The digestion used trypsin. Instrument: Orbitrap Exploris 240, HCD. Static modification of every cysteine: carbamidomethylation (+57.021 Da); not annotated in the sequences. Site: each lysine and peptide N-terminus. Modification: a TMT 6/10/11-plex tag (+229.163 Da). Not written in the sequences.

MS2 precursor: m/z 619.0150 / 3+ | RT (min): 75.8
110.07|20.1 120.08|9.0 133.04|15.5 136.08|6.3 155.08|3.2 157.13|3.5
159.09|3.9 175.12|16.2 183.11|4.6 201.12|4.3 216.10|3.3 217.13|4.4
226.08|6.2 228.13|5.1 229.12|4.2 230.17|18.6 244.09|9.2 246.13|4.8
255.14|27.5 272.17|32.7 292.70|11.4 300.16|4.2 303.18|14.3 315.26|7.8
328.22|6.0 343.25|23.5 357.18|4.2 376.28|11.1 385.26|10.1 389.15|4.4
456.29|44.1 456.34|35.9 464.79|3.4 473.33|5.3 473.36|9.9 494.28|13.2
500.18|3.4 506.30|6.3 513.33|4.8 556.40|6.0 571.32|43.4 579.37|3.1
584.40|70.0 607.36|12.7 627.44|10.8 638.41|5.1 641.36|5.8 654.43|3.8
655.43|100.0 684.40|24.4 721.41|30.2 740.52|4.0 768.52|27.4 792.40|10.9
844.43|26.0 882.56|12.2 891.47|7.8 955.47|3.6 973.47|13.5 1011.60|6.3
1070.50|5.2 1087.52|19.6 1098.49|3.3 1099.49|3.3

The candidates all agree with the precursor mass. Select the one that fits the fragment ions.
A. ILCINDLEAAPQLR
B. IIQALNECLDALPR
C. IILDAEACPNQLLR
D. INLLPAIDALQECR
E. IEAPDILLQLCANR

The answer is B. Matched b and y ions: 3 for A, 16 for B, 3 for C, 2 for D and 3 for E.

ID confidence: 99%
Interpreted peaks: 175.12 is y1, 272.17 is y2, 385.26 is y3, 456.29 is y4, 571.32 is y5, 684.40 is y6, 844.43 is y7, 973.47 is y8, 1087.52 is y9, 343.25 is b1, 456.34 is b2, 584.40 is b3, 655.43 is b4, 768.52 is b5, 882.56 is b6, 1011.60 is b7, 255.14 is y2-NH3, 955.47 is y8-H2O, 1070.50 is y9-NH3, 638.41 is b4-NH3, 315.26 is a1, 556.40 is a3, 627.44 is a4, 740.52 is a5, 201.12 is internal LD-CO, 216.10 is internal NE-CO, 226.08 is internal NE-H2O, 228.13 is internal LN, 229.12 is internal LD, 244.09 is internal NE, 300.16 is internal LDA, 357.18 is internal LNE, 389.15 is internal CLD, 133.04 is Imm-C(cam), 230.17 is tag ion